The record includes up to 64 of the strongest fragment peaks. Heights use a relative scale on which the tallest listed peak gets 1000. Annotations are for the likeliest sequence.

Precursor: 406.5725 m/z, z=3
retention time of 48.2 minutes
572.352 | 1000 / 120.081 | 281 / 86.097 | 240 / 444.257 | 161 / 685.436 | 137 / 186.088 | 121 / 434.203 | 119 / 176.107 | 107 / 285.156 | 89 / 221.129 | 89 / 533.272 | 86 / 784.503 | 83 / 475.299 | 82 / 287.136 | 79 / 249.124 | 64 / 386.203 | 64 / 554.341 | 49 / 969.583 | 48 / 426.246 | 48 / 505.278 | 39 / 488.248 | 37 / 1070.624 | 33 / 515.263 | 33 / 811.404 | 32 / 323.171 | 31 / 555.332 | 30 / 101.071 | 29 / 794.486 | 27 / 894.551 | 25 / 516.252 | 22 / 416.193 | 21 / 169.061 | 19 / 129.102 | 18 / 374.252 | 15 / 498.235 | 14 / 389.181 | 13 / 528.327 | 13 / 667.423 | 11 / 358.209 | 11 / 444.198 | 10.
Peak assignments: 374.252 [y3] | 475.299 [y4] | 572.352 [y5] | 685.436 [y6] | 784.503 [y7] | 969.583 [y9] | 1070.624 [y10] | 249.124 [b2] | 434.203 [b4] | 533.272 [b5] | 129.102 [y1-H2O] | 554.341 [y5-H2O] | 667.423 [y6-H2O] | 894.551 [y8-H2O] | 416.193 [b4-H2O] | 515.263 [b5-H2O] | 221.129 [a2] | 505.278 [a5] | 186.088 [internal-GQ] | 285.156 [internal-GQV] | 287.136 [internal-TGQ] | 386.203 [internal-TGQV] | 426.246 [internal-PTAR] | 86.097 [imm. L/I] | 101.071 [imm. Q] | 120.081 [imm. F]
Plausible peptides:
1) FTGQVLPTARK, confident
Mods: none
Calculated monoisotopic mass: 1216.6928 Da
Precursor mass error: +2.3 ppm
Intensity explained: 85%
Bonds covered: 7 of 10
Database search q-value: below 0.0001
Measured neutral mass: 1216.696 Da

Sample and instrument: The sample material stems from Salmonella enterica subsp. enterica serovar Typhimurium str. 14028S. Sample details: strain: 14028s (NCTC 12023); genotype: wild type; material: whole cell lysate; treatment: growth temperature 20 °C; medium: LB medium. Cleavage enzyme: trypsin. The spectra were recorded on Q Exactive.